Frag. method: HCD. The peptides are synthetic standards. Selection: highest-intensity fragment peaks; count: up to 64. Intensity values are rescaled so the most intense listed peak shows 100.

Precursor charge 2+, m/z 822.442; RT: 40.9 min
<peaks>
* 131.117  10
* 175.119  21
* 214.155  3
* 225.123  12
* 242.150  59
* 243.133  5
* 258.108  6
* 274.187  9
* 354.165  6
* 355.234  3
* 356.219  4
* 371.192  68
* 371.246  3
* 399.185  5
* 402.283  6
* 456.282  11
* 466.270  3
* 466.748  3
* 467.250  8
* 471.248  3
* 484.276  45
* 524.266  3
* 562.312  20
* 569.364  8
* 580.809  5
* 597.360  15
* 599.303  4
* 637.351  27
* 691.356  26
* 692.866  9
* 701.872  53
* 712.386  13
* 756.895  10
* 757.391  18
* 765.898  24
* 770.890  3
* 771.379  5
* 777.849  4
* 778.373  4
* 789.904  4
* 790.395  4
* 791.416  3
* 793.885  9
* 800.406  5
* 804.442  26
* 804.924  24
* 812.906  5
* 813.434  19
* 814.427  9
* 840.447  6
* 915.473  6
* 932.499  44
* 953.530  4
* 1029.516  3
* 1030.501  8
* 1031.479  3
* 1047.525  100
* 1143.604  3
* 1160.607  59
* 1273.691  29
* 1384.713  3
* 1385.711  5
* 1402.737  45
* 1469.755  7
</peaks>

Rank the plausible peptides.
* LQELIDQLEC(+57.02)KVR (confidence 99%)

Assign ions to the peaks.
y1 175.12 | a2 214.16 | b2-17 225.12 | b2 242.15 | internal-EL 243.13 | internal-QE 258.11 | y2 274.19 | b3-17 354.17 | internal-ELI 356.22 | b3 371.19 | y3 402.28 | a4 456.28 | b4-18 466.27 | y7(2+) 466.75 | b4-17 467.25 | internal-ELID 471.25 | b4 484.28 | y8(2+) 524.27 | y4 562.31 | a5 569.36 | y9(2+) 580.81 | b5 597.36 | y10(2+) 637.35 | y5 691.36 | y11-18(2+) 692.87 | y11(2+) 701.87 | b6 712.39 | y12-18(2+) 756.90 | y12-17(2+) 757.39 | y12(2+) 765.90 | y6 804.44 | prec-18(2+) 813.43 | b7 840.45 | y7-17 915.47 | y7 932.50 | b8 953.53 | y8-18 1029.52 | y8-17 1030.50 | y8 1047.53 | y9 1160.61 | y10 1273.69 | y11-18 1384.71 | y11-17 1385.71 | y11 1402.74 | b12 1469.76

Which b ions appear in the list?
b2, b3, b4, b5, b6, b7, b8 and b12.

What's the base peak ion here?
m/z 1047.525: y8, the last 8 residues (DQLECKVR), charge 1+.

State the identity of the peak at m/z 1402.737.
Assignment for m/z 1402.737: y11, i.e. the last 11 residues (ELIDQLECKVR), charge 1+.